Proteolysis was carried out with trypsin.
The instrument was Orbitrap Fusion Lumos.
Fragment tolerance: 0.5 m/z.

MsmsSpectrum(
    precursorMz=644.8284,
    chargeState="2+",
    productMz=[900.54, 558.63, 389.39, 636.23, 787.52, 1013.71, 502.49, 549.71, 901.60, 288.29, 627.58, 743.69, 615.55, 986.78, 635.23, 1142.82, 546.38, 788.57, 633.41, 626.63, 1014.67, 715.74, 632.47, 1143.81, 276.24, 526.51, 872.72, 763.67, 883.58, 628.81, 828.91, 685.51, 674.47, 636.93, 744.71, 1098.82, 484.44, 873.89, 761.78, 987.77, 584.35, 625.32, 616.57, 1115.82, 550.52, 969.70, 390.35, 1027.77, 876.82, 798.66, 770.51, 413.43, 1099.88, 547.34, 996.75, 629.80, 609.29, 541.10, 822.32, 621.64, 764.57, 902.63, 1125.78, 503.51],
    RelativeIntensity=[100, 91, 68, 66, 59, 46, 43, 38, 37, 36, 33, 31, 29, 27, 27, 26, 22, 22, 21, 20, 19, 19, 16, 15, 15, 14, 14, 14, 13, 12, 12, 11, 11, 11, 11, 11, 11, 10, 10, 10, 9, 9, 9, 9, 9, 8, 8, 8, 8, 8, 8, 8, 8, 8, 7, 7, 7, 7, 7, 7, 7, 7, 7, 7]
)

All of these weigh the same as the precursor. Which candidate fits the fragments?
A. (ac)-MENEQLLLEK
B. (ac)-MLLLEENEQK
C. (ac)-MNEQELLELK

A, peptide (ac)-MENEQLLLEK.

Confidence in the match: high
Fragment ions:
900.54  b7
558.63  y9^2
389.39  y3
636.23  precursor-H2O^2
787.52  b6
1013.71  b8
502.49  y4
901.60  b7 iso1
743.69  y6
615.55  y5
986.78  y8
1142.82  b9
546.38  b4
788.57  b6 iso1
1014.67  b8 iso1
1143.81  b9 iso1
276.24  y2
872.72  y7
883.58  b7-NH3
674.47  b5
744.71  y6 iso1
484.44  y4-H2O
987.77  y8 iso1
616.57  y5 iso1
1115.82  y9
969.70  y8-NH3
390.35  y3 iso1
770.51  b6-NH3
547.34  b4 iso1
996.75  b8-NH3
1125.78  b9-NH3
503.51  y4 iso1